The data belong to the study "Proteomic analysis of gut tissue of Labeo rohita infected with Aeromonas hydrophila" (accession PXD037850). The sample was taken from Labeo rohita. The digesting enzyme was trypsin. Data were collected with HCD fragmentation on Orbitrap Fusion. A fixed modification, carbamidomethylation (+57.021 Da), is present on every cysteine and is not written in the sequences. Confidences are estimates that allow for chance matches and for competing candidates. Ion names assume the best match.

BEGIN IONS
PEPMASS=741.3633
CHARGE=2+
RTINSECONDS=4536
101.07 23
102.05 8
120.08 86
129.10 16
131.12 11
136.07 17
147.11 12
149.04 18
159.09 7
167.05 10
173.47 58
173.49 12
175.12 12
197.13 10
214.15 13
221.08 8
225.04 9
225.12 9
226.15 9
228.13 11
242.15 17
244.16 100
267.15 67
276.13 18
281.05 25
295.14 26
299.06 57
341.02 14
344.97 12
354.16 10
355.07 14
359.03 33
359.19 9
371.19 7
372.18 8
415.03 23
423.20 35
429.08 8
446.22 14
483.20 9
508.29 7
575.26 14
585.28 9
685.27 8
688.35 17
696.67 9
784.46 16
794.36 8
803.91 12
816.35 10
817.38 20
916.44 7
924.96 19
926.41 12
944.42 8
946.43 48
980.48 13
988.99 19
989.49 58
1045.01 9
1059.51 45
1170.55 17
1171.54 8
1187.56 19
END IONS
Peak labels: y2 244.16, imm(F) 120.08, a2 267.15, y8 946.43, y9 1059.51, b3 423.20, b2 295.14, imm(Q) 101.07, y7 817.38, y10 1187.56, FQ internal 276.13, y10-17 1170.55, y6 688.35, QI internal 242.15, y1-18 129.10, y5 575.26, y4 446.22, QI-28 internal 214.15, y1 147.11, y3 359.19, y2-18 226.15, y10-18^2 585.28, b6 794.36, imm(E) 102.05, QIE internal 371.19
ID: FFQIEELESDPK
Assignment confidence: 99%
Formula: C68H100N14O23; Monoisotopic mass: 1480.7086 Da; Intensity explained: 51%; Observed mass: 1480.712 Da